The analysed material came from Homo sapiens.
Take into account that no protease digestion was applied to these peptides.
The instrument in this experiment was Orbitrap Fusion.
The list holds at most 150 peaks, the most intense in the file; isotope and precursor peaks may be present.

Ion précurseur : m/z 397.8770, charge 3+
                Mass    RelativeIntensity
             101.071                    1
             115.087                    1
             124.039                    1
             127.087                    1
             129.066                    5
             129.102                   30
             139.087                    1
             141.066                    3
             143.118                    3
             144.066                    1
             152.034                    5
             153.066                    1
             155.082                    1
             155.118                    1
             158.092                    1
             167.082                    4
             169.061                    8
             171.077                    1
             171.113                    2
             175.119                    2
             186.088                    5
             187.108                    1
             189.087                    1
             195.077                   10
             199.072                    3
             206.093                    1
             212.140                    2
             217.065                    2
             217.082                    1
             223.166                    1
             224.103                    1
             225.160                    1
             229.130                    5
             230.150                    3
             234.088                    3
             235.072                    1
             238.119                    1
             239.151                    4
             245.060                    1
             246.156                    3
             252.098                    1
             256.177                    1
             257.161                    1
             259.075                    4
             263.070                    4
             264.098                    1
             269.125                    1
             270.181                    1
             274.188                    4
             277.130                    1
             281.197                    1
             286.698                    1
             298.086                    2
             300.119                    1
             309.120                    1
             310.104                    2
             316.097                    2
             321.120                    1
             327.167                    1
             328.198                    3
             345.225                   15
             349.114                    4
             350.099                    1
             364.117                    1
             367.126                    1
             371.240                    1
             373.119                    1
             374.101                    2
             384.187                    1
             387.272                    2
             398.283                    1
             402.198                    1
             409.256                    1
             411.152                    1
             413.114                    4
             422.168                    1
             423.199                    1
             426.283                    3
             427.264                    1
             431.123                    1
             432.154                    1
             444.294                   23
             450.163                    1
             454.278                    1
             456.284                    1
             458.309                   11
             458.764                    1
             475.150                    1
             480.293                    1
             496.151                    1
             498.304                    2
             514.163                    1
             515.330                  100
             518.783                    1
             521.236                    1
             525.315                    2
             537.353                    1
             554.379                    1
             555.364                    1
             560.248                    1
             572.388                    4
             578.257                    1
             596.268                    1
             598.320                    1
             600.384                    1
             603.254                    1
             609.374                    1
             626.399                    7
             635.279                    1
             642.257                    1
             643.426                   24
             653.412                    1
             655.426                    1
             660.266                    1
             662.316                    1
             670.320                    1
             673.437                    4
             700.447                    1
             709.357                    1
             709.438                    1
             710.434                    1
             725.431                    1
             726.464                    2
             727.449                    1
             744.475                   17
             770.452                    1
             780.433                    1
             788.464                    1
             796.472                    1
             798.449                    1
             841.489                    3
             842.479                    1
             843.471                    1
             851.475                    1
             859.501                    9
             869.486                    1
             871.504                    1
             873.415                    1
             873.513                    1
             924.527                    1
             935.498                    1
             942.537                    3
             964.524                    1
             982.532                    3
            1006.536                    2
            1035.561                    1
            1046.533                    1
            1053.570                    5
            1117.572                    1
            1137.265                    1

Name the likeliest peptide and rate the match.
1) GQM[+15.9949]DTKGLVRA, probability 0.99

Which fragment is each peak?
| m/z | ion |
|---|---|
| 515.33 | y5 |
| 643.43 | y6 |
| 744.48 | y7 |
| 345.23 | y3 |
| 458.31 | y4 |
| 859.50 | y8 |
| 169.06 | b2-NH3 |
| 626.40 | y6-NH3 |
| 186.09 | b2 |
| 229.13 | y2-NH3 |
| 263.07 | int M[+15.9949]D |
| 246.16 | y2 |
| 199.07 | int DT-H2O |
| 942.54 | y9-CH4SO |
| 230.15 | int TK |
| 328.20 | y3-NH3 |
| 426.28 | int GLVR |
| 143.12 | int GL-CO |
| 841.49 | y8-H2O |
| 171.11 | int GL |
| 1006.54 | y9 |
| 498.30 | y5-NH3 |
| 212.14 | int TK-H2O |
| 726.46 | y7-H2O |
| 316.10 | b3-NH3 |
| 270.18 | int GLV |
| 189.09 | int DT-CO |
| 431.12 | b4-NH3 |
| 727.45 | y7-NH3 |
| 217.08 | int DT |
| 158.09 | a2 |
| 1117.57 | y10-NH3 |
| 364.12 | int M[+15.9949]DT |
| 269.13 | b3-CH4SO |
| 256.18 | int VR |
| 842.48 | y8-NH3 |
| 101.07 | Q immonium |
| 402.20 | int DTKG |
| 660.27 | b6-NH3 |
| 670.32 | b7-CH4SO |

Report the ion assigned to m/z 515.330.
m/z 515.330, ion y5, the last 5 residues (GLVRA), charge 1+.

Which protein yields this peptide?
SEC14-like protein 1 (SEC14L1, Q92503), residues 347 to 357.